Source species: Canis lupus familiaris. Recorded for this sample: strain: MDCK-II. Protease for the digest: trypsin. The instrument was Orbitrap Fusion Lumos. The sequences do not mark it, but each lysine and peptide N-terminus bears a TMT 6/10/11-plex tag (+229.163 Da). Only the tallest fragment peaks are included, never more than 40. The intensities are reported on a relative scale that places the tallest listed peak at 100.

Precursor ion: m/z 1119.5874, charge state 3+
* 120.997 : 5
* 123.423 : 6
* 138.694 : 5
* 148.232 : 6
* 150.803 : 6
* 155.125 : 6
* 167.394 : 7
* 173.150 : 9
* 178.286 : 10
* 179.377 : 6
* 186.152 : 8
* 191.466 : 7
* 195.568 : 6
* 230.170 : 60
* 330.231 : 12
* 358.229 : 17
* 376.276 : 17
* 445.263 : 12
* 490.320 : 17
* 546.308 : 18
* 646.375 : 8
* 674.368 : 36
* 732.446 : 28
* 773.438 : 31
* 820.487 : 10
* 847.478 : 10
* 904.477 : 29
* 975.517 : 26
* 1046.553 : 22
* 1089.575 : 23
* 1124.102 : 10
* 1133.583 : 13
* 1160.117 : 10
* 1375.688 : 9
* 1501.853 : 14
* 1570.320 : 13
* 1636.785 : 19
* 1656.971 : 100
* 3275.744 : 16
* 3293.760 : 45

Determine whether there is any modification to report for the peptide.
Yes, this peptide has oxidation on M10.

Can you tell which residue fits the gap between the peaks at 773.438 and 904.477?
A gap of 131.039 fits methionine (M), residue mass 131.040.

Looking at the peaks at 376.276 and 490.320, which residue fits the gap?
The gap is 114.044, which matches asparagine (N), residue mass 114.043.

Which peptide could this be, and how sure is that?
1. QSTQVMAASM[+15.9949]SAFDPLKNQDEINK - 98%

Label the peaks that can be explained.
230.170,cleaved tag
330.231,a1
358.229,b1
376.276,y1
445.263,b2
490.320,y2
546.308,b3
646.375,a4
674.368,b4
732.446,y4
773.438,b5
847.478,y5
904.477,b6
975.517,b7
1046.553,b8
1089.575,y7
1133.583,b9
1636.785,b14-CH4SO
1656.971,y10

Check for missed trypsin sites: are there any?
Number missed: 1, directly after K17.

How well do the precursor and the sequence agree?
The mass error is +1.3 ppm, as the calculated m/z is 1119.5860.

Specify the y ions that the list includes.
y1, y2, y4, y5, y7 and y10.